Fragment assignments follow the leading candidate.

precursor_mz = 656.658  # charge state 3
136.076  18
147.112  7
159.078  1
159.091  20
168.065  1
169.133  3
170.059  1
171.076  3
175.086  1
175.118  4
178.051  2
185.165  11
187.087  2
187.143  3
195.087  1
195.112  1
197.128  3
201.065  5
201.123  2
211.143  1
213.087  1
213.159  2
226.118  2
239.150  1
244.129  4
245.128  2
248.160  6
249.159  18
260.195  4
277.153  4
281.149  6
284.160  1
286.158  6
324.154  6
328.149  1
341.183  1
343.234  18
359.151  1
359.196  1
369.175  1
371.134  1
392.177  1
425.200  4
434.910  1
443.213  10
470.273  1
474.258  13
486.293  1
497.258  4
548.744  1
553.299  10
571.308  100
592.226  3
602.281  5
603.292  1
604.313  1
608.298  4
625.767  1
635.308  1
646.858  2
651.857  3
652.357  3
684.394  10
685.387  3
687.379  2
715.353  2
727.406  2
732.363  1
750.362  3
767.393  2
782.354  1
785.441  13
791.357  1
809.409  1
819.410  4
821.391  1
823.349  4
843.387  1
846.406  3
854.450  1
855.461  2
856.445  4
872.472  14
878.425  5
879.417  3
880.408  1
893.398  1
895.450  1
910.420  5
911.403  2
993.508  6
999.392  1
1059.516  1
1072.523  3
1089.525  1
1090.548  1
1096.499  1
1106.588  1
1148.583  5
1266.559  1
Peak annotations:
- 147.112: y1 +K
- 248.160: y2 +T
- 474.258: y4 +PE
- 571.308: y5 +P
- 286.158: y5²⁺
- 684.394: y6 +L
- 785.441: y7 +T
- 872.472: y8 +S
- 1090.548: y9 +W(+31.99)
- 846.406: y14²⁺
- 277.153: b2 +YL
- 392.177: b3 +D
- 750.362: b6 +KTE
- 878.425: b7 +Q
- 1096.499: b8 +W(+31.99)
- 548.744: b8²⁺
- 359.196: y3-H2O
- 553.299: y5-H2O
- 854.450: y8-H2O
- 855.461: y8-NH3
- 1072.523: y9-H2O
- 732.363: b6-H2O
- 1266.559: b10-H2O
- 249.159: a2
- 195.112: int PP
- 211.143: int LP
- 244.129: int DK
- 324.154: int PPE
- 328.149: int PET
- 425.200: int PPET
- 136.076: immonium Y
- 159.091: immonium W
Peptide: YLDKTEQW(+31.99)STLPPETK - very likely, 90%
Formula: C88H134N20O31
Calculated monoisotopic mass: 1966.9524 Da
Share of listed intensity explained: 60%
Backbone bonds with an ion: 11 of 15

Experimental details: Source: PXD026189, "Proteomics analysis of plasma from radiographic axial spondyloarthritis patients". Species sampled: Homo sapiens. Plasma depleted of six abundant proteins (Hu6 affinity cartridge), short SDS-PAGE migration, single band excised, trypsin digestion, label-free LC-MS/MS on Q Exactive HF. Conditions of this sample: material: depleted plasma; time: baseline; treatment: none (pre-treatment); clinical group: axial spondyloarthritis, responder. Digestion protease: trypsin. Instrument used: Q Exactive HF.